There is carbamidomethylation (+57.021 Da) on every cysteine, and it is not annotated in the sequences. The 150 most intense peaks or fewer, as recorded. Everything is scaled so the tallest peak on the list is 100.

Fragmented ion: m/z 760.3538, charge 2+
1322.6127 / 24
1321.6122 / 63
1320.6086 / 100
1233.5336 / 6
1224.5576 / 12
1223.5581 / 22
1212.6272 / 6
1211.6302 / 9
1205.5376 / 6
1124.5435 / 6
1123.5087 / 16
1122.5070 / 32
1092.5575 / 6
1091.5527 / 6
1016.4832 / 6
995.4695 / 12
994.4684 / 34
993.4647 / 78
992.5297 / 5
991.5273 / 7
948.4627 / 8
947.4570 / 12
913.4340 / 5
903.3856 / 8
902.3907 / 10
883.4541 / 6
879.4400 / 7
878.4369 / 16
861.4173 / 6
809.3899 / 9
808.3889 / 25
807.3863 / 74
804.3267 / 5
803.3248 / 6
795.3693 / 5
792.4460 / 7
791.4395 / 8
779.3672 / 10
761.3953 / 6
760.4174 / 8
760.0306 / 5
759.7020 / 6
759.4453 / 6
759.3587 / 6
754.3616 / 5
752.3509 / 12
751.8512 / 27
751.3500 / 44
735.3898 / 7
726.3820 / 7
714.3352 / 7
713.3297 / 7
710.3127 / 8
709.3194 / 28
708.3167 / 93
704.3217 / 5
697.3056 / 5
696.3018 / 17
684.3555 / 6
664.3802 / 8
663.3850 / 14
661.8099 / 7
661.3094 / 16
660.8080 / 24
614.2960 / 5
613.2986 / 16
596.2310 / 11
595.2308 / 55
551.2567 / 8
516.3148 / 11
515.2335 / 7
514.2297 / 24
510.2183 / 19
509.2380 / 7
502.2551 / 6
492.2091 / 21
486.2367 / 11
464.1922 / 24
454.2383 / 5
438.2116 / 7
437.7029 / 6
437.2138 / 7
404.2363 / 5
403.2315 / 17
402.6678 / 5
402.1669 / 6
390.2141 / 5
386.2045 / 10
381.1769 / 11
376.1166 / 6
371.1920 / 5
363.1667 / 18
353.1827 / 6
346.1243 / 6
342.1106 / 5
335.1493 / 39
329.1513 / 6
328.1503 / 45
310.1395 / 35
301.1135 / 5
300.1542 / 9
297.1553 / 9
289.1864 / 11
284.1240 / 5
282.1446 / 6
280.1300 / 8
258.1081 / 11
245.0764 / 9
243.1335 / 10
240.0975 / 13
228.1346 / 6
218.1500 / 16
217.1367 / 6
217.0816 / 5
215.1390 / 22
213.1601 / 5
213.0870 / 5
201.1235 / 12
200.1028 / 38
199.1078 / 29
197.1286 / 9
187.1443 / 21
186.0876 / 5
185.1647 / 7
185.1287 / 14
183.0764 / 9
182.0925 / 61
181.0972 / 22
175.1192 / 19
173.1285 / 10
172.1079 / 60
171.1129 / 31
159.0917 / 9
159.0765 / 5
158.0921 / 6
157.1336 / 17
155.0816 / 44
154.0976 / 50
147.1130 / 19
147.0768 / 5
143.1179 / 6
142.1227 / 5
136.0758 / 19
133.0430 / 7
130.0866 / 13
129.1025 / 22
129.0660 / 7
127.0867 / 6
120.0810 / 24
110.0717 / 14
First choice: QAPTEWVIMECR
Match probability: 99%
Formula: C65H102N18O20S2; Calculated mass: 1518.6959 Da; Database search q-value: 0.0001; Organism: Giardia intestinalis; Precursor neutral mass: 1518.693 Da
Fragment ions: 1320.6086 y10, 708.3167 y5, 993.4647 y7, 807.3863 y6, 1321.6122 y10 iso1, 182.0925 b2-H2O, 172.1079 a2, 595.2308 y4, 328.1503 PTE internal, 751.3500 parent-H2O++, 335.1493 y2, 200.1028 b2, 310.1395 PTE-H2O internal, 994.4684 y7 iso1, 1122.5070 y8, 171.1129 PT-CO internal, 199.1078 PT internal, 709.3194 y5 iso1, 751.8512 parent-H2O++ iso1, 808.3889 y6 iso1, 514.2297 PTEW internal, 660.8080 y10++, 1322.6127 y10 iso2, 464.1922 y3, 181.0972 PT-H2O internal, 1223.5581 y9, 175.1192 y1, 510.2183 b5-NH3, 696.3018 b6-NH3, 1123.5087 y8 iso1, 661.3094 y10++ iso1, 613.2986 PTEWV internal, 995.4695 y7 iso2, 1224.5576 y9 iso1, 752.3509 parent-H2O++ iso2, 596.2310 y4 iso1, 381.1769 b4-NH3, 159.0917 imm W, 809.3899 y6 iso2, 183.0764 b2-NH3, 297.1553 b3, 280.1300 b3-NH3, 133.0430 imm C(cam), 509.2380 b5-H2O, 661.8099 y10++ iso2, 726.3820 PTEWVI internal, 185.1647 VI-CO internal, 515.2335 PTEW internal iso1, 713.3297 b6, 329.1513 PTE internal iso1, 158.0921 y1-NH3, 1205.5376 y9-H2O, 213.1601 VI internal, 795.3693 b7-NH3, 697.3056 b6-NH3 iso1

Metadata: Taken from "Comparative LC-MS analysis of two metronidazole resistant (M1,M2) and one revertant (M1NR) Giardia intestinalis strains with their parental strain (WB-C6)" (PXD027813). Sample source (organism): Giardia lamblia ATCC 50803. Sample conditions: material: trophozoite cells; medium: TYI-S-33; strain: WB-C6; genotype: parental, metronidazole sensitive. The proteins underwent trypsin digestion. These are HCD spectra acquired on Q Exactive Plus.